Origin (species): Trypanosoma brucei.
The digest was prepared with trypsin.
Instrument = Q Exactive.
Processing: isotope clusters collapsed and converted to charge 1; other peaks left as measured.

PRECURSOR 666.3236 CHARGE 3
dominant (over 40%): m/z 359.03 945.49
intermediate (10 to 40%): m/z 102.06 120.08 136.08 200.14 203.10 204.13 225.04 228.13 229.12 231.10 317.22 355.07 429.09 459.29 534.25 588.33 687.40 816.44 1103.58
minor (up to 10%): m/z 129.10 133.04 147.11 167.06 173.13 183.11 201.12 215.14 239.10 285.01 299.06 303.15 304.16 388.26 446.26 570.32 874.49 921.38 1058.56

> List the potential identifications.
TEFGVAC[+57.0215]SSIEEVEAALGK
Certainty: firm
Not ruled out: none

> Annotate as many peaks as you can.
147.11 y1, 204.13 y2, 317.22 y3, 388.26 y4, 459.29 y5, 588.33 y6, 687.40 y7, 816.44 y8, 945.49 y9, 1058.56 y10, 231.10 b2, 534.25 b5, 129.10 y1-H2O, 570.32 y6-H2O, 921.38 b9-H2O, 203.10 a2, 173.13 SI-CO internal, 183.11 SI-H2O internal, 201.12 SI internal, 228.13 GVA internal, 229.12 EV internal, 304.16 FGV internal, 102.06 imm. E, 120.08 imm. F, 133.04 imm. C(cam)

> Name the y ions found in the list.
y1, y2, y3, y4, y5, y6, y7, y8, y9 and y10.